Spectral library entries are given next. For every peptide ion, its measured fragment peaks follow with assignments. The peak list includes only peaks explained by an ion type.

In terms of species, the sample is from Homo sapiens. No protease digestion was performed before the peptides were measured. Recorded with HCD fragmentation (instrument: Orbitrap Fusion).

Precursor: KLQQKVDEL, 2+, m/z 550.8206
84.045   0.080 immonium E-18
84.081   1.000 immonium K-17
86.097   0.254 immonium L/I
101.071   0.053 immonium Q
101.108   0.079 a1
102.055   0.053 immonium E
132.103   0.078 y1
224.177   0.039 b2-18
242.188   0.059 b2
243.136   0.153 y2-18
352.237   0.065 b3-18
370.212   0.038 LQQ internal
370.246   0.039 b3
420.755   0.070 b7^2+
481.281   0.056 b4-17
485.276   0.086 b8^2+
498.308   0.061 b4
542.317   0.086 parent-17^2+
603.341   0.075 y5
626.405   0.091 b5
707.462   0.059 b6-18
725.472   0.075 b6
731.401   0.069 y6
840.499   0.094 b7
841.448   0.065 y7-18
842.435   0.097 y7-17
859.461   0.073 y7
972.546   0.109 y8
Assignment confidence: confident